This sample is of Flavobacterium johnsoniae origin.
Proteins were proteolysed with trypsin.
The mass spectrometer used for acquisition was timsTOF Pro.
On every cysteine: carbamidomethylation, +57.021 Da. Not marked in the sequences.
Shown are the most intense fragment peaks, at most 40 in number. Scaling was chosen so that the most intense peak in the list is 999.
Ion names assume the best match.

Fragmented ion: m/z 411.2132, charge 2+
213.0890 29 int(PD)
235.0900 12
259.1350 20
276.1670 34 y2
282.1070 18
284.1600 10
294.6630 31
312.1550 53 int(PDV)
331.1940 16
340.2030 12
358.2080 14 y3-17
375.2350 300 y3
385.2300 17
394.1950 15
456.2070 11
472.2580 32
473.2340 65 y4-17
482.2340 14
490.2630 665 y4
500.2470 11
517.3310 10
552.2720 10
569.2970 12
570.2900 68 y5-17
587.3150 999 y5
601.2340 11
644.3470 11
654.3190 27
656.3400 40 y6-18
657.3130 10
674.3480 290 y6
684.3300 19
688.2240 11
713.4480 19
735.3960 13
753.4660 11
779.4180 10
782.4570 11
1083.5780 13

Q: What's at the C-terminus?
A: Arginine, symbol R.

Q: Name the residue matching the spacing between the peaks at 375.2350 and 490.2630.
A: The spacing of 115.0280 matches aspartate (D), whose residue mass is 115.0269.

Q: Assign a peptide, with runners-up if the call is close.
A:
  FSPDVTR 0.99

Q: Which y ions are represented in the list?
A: y2, y3, y4, y5 and y6.

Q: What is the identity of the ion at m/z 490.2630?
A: The peak at m/z 490.2630 is assigned to y4, which represents the last 4 residues (DVTR), charge 1+.

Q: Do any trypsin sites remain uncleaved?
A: Zero missed sites.

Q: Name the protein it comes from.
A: Amino acid dehydrogenase (BKM63_03625, A0A1J7BXF1), residues 170 to 176 (shared; other genes: 1).